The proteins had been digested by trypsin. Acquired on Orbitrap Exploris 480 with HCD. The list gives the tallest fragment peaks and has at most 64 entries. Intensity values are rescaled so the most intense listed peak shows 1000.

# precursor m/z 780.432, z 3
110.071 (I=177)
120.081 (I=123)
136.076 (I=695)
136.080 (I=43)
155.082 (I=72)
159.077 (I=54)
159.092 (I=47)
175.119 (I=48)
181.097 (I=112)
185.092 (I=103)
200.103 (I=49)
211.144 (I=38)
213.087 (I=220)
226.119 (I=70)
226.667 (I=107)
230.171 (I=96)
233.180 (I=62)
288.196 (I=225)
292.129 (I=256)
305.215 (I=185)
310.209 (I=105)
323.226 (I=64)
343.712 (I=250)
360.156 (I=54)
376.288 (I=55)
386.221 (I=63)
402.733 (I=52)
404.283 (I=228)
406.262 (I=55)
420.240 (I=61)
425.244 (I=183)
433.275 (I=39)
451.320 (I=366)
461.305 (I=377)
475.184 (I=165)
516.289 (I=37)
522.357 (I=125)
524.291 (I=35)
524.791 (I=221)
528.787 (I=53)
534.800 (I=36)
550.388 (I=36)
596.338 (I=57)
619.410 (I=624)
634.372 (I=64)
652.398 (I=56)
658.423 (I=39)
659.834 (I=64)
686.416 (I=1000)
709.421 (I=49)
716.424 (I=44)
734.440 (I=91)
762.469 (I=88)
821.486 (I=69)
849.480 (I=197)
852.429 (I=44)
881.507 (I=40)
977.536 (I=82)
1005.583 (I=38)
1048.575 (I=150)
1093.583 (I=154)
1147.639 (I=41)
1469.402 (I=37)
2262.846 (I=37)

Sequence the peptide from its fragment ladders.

From precursor m/z 780.432 and charge 3+, the neutral mass comes to 2338.274 Da.

The y series goes from the C-terminus, and its starting value is water plus a proton (19.018):
y1 451.320: +432.302 = K(+304.21)
y2 522.357: +71.037 = A
y3 619.410: +97.053 = P
y4 734.440: +115.030 = D
y5 881.507: +147.067 = F
y7 1093.583: +212.076 = possibly D + P
What is left from the last y ion to MH+: 1245.70 = an unassigned stretch

b series (read from the N-terminus; start 1.007, a proton):
b1 404.283: +403.276 = V with the terminal +304.21
b2 461.305: +57.022 = G
b4 686.416: +225.111 = possibly P + Q
b5 849.480: +163.064 = Y
b6 977.536: +128.056 = Q
b7 1048.575: +71.039 = A
b8 1147.639: +99.064 = V

Joining the ladders at b 1147.639 and y 1093.583: 99.07 = V

These singly charged ions give only part of the sequence: [+304.2071]-VG<gap 225.111>YQAVV<gap 212.076>FDPAK[+304.2071].

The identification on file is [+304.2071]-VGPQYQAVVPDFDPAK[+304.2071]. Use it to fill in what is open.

PQ weighs 225.111, for the gap of 225.111.
PD weighs 212.080, for the gap of 212.076.
The peptide's calculated mass is 2338.282 Da.

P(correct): 0.99
Assignments: 120.081 (immonium F), 136.076 (immonium Y), 155.082 (int GP), 185.092 (int PD-CO), 200.103 (int QA), 213.087 (int PD), 226.119 (int PQ), 292.129 (int QY), 305.215 (cleaved tag), 310.209 (y3++), 360.156 (int PDF), 376.288 (a1+), 404.283 (b1+), 451.320 (y1+), 461.305 (b2+), 475.184 (int PDFD), 522.357 (y2+), 619.410 (y3+), 658.423 (a4+), 686.416 (b4+), 716.424 (y4-H2O+), 734.440 (y4+), 821.486 (a5+), 849.480 (b5+), 881.507 (y5+), 977.536 (b6+), 1048.575 (b7+), 1093.583 (y7+), 1147.639 (b8+)